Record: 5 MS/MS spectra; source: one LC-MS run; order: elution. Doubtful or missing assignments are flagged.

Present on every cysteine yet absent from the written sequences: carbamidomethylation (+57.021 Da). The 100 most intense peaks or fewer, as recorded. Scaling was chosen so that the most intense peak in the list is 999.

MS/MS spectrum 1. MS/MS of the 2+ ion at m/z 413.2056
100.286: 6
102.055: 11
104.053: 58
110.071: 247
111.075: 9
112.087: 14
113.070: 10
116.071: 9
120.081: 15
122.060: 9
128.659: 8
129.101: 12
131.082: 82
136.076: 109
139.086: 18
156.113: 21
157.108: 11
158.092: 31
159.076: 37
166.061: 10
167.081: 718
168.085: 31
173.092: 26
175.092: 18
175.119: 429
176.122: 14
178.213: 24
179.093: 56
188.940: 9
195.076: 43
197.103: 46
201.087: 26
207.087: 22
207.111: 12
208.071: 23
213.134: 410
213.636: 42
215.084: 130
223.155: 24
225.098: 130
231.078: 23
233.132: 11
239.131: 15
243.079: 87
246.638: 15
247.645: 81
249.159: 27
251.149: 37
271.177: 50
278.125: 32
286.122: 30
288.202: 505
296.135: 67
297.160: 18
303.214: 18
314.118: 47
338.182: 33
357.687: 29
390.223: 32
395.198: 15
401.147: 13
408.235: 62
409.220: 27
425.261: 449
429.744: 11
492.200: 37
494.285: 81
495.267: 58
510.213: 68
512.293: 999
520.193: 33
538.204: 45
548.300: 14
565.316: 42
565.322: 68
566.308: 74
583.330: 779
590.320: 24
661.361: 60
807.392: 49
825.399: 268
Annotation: no assignments
First choice: unassigned

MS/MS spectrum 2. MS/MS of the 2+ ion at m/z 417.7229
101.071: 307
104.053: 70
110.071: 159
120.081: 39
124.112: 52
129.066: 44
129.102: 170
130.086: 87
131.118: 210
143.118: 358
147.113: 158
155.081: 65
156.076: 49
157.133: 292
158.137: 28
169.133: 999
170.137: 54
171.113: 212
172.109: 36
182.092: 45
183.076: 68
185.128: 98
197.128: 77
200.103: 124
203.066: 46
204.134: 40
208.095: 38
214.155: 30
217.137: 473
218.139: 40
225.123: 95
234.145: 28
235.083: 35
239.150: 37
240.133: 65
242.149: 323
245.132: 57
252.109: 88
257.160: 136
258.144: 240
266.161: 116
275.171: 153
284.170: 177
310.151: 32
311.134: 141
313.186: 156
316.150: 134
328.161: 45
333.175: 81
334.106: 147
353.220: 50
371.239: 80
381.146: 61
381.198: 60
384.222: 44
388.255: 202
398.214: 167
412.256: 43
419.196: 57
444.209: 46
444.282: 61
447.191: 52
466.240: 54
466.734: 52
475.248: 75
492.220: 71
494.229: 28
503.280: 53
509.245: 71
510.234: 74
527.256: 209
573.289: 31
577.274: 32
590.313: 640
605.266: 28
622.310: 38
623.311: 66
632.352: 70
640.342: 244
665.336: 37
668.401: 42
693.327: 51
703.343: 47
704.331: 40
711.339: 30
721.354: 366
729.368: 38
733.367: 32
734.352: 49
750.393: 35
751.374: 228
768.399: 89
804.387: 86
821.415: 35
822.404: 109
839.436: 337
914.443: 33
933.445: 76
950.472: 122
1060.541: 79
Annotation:
590.313	y5
217.137	a2
721.354	y6
101.071	immonium Q
258.144	y2-NH3
388.255	y3
129.102	y1-H2O
147.113	y1
275.171	y2
334.106	int MSD
257.160	y2-H2O
316.150	int SDL
130.086	y1-NH3
104.053	immonium M
245.132	b2
419.196	a4
503.280	y4
447.191	b4
703.343	y6-H2O
444.209	int SDLQ
218.139	a2 iso1
704.331	y6-NH3
573.289	y5-NH3
First choice: LMSDLQK
Estimated confidence: 95%
Other possibilities: none in contention

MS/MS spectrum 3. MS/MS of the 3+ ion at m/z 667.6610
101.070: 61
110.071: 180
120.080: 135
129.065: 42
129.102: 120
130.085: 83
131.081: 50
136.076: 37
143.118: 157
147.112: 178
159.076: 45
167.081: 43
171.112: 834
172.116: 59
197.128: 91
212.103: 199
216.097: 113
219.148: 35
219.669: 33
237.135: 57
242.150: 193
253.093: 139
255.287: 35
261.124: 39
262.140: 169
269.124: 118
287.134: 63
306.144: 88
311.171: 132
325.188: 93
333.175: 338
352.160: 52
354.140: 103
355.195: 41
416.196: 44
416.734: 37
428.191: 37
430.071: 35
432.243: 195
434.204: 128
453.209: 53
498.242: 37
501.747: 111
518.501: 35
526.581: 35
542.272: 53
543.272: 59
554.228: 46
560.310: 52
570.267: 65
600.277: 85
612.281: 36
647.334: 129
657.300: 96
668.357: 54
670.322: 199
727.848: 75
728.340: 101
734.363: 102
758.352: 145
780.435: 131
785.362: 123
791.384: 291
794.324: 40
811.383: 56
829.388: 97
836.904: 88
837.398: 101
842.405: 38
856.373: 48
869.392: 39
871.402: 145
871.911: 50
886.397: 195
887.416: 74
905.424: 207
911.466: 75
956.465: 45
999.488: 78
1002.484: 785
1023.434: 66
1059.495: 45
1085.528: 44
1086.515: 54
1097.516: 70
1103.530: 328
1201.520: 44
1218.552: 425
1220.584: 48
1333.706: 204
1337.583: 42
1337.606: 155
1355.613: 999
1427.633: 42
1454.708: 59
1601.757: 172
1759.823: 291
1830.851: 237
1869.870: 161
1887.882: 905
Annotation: no assignments
First choice: not identified

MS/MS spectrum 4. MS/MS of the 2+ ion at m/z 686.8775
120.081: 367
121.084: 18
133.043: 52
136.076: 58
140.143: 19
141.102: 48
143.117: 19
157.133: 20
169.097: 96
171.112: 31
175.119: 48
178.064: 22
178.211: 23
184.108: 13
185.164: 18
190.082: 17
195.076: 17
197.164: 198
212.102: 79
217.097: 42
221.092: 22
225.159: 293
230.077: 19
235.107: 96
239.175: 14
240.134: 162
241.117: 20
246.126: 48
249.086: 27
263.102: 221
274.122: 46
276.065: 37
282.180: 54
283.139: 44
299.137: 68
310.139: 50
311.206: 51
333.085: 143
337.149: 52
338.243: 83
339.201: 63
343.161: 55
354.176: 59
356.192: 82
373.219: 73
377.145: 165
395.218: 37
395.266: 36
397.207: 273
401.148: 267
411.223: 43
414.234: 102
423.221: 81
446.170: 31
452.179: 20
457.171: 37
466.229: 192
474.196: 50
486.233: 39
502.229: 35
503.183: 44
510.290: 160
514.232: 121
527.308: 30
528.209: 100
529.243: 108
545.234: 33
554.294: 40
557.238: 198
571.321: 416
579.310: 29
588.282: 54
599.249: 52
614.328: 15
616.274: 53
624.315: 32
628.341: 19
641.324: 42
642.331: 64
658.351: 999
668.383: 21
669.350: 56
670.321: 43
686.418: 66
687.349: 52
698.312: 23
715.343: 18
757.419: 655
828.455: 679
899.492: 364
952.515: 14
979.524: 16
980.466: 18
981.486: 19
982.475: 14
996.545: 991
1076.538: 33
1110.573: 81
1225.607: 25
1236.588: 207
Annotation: no assignments
First choice: unassigned

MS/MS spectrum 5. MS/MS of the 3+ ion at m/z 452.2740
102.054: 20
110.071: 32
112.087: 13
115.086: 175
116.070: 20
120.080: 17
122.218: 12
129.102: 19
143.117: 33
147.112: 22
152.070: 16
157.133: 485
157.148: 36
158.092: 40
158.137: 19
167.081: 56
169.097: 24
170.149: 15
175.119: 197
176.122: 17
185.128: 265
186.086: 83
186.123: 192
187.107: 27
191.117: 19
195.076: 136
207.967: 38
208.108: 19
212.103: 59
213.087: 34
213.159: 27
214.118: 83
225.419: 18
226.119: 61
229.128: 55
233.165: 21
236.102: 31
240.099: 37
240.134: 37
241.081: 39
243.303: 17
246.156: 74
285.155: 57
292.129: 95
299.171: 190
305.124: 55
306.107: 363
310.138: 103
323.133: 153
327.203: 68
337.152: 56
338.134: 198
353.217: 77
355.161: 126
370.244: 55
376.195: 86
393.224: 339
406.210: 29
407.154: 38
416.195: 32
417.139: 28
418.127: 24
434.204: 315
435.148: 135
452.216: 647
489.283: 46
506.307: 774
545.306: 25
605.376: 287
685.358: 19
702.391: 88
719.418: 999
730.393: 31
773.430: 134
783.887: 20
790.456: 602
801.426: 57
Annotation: no assignments
First choice: no reliable match

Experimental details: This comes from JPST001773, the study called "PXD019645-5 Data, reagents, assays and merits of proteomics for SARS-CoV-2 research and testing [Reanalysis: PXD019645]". The protease here was trypsin. Acquisition was done on Orbitrap Fusion Lumos.